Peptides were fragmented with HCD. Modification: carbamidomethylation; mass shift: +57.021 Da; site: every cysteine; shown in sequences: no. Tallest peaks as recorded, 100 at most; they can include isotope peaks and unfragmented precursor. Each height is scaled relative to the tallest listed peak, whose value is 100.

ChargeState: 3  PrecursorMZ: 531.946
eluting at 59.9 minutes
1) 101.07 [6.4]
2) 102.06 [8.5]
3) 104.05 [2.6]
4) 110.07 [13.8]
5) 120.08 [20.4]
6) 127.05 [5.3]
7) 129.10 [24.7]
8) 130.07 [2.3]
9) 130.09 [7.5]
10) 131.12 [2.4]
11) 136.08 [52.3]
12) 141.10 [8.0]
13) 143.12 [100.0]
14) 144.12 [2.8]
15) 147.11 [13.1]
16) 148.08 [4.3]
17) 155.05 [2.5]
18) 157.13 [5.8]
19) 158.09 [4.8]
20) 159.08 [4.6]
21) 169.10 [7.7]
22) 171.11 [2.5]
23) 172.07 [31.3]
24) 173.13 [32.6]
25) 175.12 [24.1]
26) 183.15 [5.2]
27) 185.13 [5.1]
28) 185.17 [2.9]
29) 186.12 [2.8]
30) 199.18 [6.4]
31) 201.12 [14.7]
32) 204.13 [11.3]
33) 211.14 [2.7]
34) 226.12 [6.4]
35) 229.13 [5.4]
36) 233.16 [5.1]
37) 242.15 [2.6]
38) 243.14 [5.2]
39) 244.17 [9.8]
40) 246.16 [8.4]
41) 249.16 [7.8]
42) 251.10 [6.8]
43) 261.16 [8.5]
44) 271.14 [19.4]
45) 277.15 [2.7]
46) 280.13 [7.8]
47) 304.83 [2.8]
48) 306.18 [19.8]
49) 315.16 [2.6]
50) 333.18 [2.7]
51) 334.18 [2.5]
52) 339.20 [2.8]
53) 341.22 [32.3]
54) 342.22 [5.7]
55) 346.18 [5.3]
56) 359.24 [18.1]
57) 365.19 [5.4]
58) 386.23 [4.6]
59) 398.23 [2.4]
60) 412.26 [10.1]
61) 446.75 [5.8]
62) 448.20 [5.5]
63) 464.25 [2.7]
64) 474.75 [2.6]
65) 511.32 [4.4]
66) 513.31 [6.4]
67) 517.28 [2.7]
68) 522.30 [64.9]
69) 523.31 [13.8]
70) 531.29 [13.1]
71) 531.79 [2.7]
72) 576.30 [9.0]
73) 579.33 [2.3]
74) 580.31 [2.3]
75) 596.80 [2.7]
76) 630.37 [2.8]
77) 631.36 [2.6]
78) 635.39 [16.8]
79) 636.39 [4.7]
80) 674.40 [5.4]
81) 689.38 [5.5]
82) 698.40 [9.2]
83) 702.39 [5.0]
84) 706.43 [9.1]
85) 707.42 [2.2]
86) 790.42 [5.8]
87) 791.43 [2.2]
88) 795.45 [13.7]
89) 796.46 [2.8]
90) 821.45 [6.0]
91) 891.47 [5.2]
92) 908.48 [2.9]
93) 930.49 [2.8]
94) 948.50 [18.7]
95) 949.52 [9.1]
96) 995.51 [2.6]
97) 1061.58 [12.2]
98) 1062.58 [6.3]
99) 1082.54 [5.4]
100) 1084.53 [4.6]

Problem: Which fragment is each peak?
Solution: imm Q = 101.07; imm Y = 136.08; b2-NH3 = 155.05; y1-NH3 = 158.09; b2 = 172.07; y1 = 175.12; y2-NH3 = 229.13; a3 = 243.14; y2 = 246.16; b3 = 271.14; int VLQ = 341.22; y3 = 359.24; y4 = 522.30; y4 iso1 = 523.31; y11-H2O^2 = 596.80; y5 = 635.39; y5 iso1 = 636.39; y6 = 706.43; y7 = 821.45; y8 = 908.48; y9 = 995.51

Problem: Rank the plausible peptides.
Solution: GNVLQSSSDAIYLAR
Posterior probability: 99%
Other candidates: none found

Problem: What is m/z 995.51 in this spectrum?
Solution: The ion observed at m/z 995.51 is y9. It represents the last 9 residues (SSDAIYLAR), charge 1+.

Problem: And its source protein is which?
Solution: 3-ketoacyl-CoA thiolase, mitochondrial (ACAA2, P42765), residues 57 to 71.

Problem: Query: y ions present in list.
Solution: y1, y2, y3, y4, y5, y6, y7, y8 and y9.

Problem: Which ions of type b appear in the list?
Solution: b2 and b3.